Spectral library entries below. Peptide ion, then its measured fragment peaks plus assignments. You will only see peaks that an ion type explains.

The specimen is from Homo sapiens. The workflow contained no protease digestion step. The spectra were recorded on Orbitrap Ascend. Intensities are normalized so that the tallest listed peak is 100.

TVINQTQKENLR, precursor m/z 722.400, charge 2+
173.129	8	a(2)
175.119	1	y(1)
201.124	3	b(2)
402.248	2	y(3)
531.289	1	y(4)
613.833	1	y(10)-NH3++
659.387	2	y(5)
671.876	2	y(11)++
713.394	1	precursor-H2O++
713.887	4	precursor-NH3++
787.443	3	y(6)
888.492	7	y(7)
999.527	2	y(8)-NH3
1016.551	3	y(8)
1130.593	18	y(9)
1226.644	2	y(10)-NH3
1243.678	21	y(10)
1443.795	100	precursor
Confidence: very strong, 99%

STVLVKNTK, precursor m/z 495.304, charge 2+
129.102	41	y(1)-H2O
161.092	13	a(2)
189.088	21	b(2)
270.145	42	b(3)-H2O
288.155	16	b(3)
351.729	15	y(6)++
362.205	14	y(3)
490.299	28	y(4)
589.367	43	y(5)
702.452	81	y(6)
801.523	100	y(7)
Confidence: very strong, 99%

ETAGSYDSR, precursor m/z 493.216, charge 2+
129.066	6	AG internal
175.119	14	y(1)
203.102	7	a(2)
213.087	8	b(2)-H2O
216.099	7	AGS internal
262.151	54	y(2)
369.165	12	y(7)-H2O++
377.178	22	y(3)
540.243	39	y(4)
627.273	36	y(5)
666.281	11	y(6)-H2O
684.296	92	y(6)
755.335	100	y(7)
Confidence: very strong, 99%

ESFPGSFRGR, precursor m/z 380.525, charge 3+
120.081	26	immonium F
175.119	2	y(1)
199.071	1	b(2)-H2O
232.141	1	y(2)
518.283	1	y(4)-NH3
605.316	2	y(5)-NH3
622.343	3	y(5)
662.337	6	y(6)-NH3
679.366	29	y(6)
759.395	8	y(7)-NH3
776.420	100	y(7)
905.473	1	y(8)-H2O
923.485	10	y(8)
1010.514	4	y(9)
Confidence: very strong, 99%